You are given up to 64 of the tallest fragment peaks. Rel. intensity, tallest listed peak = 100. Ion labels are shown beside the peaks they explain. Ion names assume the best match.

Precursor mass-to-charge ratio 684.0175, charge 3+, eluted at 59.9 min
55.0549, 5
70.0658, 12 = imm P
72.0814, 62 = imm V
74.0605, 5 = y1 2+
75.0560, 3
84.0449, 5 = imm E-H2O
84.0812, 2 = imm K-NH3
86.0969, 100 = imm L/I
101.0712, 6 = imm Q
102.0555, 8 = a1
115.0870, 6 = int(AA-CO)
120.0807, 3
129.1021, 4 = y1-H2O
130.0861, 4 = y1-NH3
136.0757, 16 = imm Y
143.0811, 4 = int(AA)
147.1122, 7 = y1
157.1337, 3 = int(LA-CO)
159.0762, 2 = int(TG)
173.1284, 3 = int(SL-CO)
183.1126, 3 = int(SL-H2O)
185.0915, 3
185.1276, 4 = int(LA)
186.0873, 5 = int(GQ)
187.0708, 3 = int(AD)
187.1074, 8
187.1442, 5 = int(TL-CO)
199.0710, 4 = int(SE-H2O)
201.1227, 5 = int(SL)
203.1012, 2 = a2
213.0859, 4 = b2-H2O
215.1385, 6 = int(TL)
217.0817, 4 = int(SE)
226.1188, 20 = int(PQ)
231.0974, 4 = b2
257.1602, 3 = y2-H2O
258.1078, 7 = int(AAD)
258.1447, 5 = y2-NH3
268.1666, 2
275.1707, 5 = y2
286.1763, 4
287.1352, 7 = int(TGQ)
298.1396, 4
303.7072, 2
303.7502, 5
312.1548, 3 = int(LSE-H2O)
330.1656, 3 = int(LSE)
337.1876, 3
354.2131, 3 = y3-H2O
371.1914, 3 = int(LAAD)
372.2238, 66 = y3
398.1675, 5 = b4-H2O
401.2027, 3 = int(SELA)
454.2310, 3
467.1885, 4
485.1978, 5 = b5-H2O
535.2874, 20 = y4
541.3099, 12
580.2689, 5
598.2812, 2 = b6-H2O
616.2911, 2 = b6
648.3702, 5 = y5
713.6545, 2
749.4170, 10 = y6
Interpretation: ETGQSLSELAADVTLYPQK
Conf.: fairly high, 90%
Modifications: none
Molecular formula: C89H144N22O33
Mass error: +2.0 ppm
Matched intensity: 87%
Bond coverage: 8 of 18
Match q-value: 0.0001
Taxon: Fructobacillus tropaeoli
Measured neutral mass: 2049.031 Da

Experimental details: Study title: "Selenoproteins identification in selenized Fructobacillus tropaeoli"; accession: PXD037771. Organism(s): Fructobacillus tropaeoli. Recorded for this sample: strain: CRL 2034; material: cell-free extract; medium: MRSf; time: 24 h growth; extract: size-exclusion chromatography selenium peak fraction, trypsin digest. The protease used was trypsin. Instrument: Q Exactive HF (fragmentation by HCD).